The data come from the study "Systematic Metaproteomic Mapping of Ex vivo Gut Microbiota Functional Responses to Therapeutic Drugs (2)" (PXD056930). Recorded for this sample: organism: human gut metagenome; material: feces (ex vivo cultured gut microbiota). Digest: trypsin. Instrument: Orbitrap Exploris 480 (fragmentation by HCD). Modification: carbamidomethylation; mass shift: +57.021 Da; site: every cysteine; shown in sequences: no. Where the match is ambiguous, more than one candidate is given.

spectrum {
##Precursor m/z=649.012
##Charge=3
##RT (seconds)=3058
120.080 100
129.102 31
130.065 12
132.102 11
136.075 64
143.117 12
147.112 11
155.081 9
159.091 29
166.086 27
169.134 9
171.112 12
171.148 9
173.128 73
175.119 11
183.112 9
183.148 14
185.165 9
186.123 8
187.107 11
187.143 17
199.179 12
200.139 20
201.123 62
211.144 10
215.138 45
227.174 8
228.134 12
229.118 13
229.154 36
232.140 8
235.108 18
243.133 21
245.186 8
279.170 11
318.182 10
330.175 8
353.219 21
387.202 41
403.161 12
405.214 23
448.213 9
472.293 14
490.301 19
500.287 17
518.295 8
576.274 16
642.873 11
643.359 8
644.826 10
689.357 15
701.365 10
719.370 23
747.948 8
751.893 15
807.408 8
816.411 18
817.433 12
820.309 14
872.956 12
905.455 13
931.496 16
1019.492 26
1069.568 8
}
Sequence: SLIETLDELNKIQSEGR, probability 0.99
PTMs: none
Calculated mass: 1944.0164 Da
Explained intensity: 24%
Order not fixed by the main ion series: S1-L2, D7-L9, N10-K11, S14-E15
Matched peaks: a2 (173.128); y1 (175.119); b2-H2O (183.112); b2 (201.123); y2 (232.140); y4 (448.213); y5 (576.274); y11^2 (644.826); y6 (689.357); y12^2 (701.365); y13^2 (751.893); y14-H2O^2 (807.408); y14^2 (816.411); y15^2 (872.956); y8 (931.496)